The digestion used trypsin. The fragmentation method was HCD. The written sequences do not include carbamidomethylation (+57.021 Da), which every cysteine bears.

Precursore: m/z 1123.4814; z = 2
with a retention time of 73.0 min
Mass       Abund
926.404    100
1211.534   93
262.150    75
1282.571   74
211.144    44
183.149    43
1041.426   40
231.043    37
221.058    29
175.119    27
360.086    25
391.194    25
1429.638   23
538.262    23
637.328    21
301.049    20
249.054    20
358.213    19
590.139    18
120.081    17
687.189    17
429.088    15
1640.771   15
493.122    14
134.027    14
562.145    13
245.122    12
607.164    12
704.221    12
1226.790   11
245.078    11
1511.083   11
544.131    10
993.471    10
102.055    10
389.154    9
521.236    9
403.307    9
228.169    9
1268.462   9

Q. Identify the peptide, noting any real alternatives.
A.
1) CSEDN(+0.98)PLFAGIDCEVFESR (confidence 99%)

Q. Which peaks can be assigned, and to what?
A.
175.119: y1 +R
262.150: y2 +S
391.194: y3 +E
538.262: y4 +F
637.328: y5 +V
926.404: y7 +CE
1041.426: y8 +D
1211.534: y10 +GI
1282.571: y11 +A
1429.638: y12 +F
607.164: b5
704.221: b6 +P
245.122: y2-17
521.236: y4-17
590.139: b5-17
687.189: b6-17
183.149: internal PL-28
211.144: internal PL
245.078: internal ED
358.213: internal PLF
102.055: E immonium
120.081: F immonium

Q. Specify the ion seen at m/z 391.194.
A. Ion y3 is the peak at m/z 391.194: the last 3 residues (ESR), charge 1+.

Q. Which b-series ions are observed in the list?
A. b5 and b6.